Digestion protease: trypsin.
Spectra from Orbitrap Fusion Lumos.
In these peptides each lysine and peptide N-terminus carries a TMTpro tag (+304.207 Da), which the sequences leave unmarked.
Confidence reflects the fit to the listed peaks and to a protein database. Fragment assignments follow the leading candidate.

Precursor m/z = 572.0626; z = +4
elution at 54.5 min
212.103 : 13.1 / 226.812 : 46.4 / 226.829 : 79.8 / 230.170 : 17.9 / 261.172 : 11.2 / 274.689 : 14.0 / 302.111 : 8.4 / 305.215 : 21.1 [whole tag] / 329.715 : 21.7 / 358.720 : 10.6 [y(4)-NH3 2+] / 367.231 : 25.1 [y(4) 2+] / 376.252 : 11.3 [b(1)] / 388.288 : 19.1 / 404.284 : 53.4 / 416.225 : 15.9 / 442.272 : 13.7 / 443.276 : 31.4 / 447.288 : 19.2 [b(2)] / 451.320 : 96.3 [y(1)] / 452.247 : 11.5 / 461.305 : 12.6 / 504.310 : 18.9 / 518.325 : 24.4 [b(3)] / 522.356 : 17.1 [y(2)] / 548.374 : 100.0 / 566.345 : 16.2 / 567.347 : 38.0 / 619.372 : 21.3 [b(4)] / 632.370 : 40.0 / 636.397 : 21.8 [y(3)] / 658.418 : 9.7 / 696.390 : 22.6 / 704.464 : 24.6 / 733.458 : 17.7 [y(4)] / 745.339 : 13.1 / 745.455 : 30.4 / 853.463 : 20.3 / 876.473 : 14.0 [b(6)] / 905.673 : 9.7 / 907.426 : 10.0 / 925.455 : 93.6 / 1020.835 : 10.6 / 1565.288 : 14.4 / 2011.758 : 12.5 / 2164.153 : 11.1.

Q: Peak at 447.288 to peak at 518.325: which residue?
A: gap=71.037; residue=alanine (A); residue mass=71.037

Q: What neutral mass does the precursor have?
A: The expression (m/z − 1.00728) × 4 evaluates to 2284.221 Da.

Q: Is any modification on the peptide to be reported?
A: Yes (oxidation on M7).

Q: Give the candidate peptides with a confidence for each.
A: AAATQEM(ox)TLVDTPNAK (prob. 99%)

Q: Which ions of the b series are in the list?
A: b1, b2, b3, b4 and b6.

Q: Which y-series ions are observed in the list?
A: y1, y2, y3 and y4.

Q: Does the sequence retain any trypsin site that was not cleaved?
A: The peptide contains none.